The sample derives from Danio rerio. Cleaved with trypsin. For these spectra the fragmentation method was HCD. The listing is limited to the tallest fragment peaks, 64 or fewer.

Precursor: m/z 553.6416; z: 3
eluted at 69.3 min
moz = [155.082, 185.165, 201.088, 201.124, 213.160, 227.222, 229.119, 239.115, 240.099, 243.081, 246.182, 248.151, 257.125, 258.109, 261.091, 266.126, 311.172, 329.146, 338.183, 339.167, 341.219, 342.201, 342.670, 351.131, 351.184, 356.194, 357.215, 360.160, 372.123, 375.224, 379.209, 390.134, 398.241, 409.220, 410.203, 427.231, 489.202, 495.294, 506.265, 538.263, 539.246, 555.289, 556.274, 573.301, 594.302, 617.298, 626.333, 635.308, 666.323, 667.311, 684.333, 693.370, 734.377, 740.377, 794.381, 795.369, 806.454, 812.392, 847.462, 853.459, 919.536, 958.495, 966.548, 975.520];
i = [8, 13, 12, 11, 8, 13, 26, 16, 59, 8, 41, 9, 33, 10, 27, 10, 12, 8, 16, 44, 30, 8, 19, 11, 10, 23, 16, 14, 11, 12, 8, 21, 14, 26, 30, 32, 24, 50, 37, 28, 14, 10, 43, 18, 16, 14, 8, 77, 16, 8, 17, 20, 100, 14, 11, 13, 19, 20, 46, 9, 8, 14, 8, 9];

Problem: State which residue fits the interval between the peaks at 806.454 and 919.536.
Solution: Difference 113.082, in line with leucine or isoleucine (L/I) (residue mass 113.084).

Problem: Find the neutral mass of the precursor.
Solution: Taking the proton mass 1.00728 off the m/z and then multiplying by 3 gives 1657.903 Da.

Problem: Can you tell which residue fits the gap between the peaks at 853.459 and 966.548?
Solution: Delta = 113.089; match: leucine or isoleucine (L/I) (residue mass 113.084).

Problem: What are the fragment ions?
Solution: 341.219 y3; 398.241 y4; 495.294 y5; 248.151 y5 2+; 626.333 y6; 740.377 y7; 853.459 y8; 427.231 y8 2+; 966.548 y9; 594.302 b6; 693.370 b7; 806.454 b8; 919.536 b9; 338.183 b7-H2O 2+

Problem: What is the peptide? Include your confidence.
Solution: SQGAHLVLLNMPGPPK 99%
Likely also present: QQVAEQQLVEMEVK (3+, m/z 553.62): 246.182 y2; 257.125 b2; 356.194 b3; 375.224 y3; 506.265 y4; 556.274 b5; 635.308 y5; 684.333 b6; 734.377 y6; 812.392 b7; 847.462 y7; 975.520 y8